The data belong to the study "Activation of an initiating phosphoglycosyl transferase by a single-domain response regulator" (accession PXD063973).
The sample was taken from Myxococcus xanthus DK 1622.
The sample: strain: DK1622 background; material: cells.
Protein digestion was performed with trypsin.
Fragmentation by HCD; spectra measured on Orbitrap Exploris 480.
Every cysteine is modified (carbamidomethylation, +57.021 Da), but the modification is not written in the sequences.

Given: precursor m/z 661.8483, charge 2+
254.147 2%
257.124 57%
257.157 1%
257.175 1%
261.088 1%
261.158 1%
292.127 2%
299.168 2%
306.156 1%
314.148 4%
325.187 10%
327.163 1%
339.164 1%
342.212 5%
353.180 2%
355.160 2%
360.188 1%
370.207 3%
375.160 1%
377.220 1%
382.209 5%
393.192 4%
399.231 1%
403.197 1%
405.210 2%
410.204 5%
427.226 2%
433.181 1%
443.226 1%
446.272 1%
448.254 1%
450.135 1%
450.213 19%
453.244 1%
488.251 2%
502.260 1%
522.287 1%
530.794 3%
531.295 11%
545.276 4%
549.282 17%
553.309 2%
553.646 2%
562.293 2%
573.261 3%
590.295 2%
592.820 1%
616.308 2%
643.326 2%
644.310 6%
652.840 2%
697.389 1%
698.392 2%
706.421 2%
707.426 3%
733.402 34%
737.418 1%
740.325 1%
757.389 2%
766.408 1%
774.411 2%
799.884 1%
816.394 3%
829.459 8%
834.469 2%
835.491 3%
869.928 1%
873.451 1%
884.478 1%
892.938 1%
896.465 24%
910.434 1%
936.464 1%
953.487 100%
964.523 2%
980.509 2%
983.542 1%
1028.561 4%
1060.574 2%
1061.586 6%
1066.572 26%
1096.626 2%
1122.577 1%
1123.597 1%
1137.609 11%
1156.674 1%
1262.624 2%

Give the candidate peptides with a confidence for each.
ANALGYALVGSMR
Estimated probability: 0.98

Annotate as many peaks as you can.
{"y9": 953.487, "b3": 257.124, "y7": 733.402, "y10": 1066.572, "y8": 896.465, "y4": 450.213, "y5": 549.282, "y11": 1137.609, "b7-NH3": 644.310, "a4": 342.212, "b5-NH3": 410.204, "y3": 393.192, "b4": 370.207, "b6-NH3": 573.261, "GYA internal": 292.127, "b5": 427.226, "b6": 590.295, "precursor-H2O++": 652.840, "b7-H2O": 643.326, "b8": 774.411, "b8-NH3": 757.389, "b4-NH3": 353.180, "y2": 306.156, "y9-NH3": 936.464}

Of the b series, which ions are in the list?
b3, b4, b5, b6 and b8.

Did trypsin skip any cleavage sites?
No.

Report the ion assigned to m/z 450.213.
The peak at m/z 450.213 belongs to y4, i.e. the last 4 residues (GSMR), charge 1+.

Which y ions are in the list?
y2, y3, y4, y5, y7, y8, y9, y10 and y11.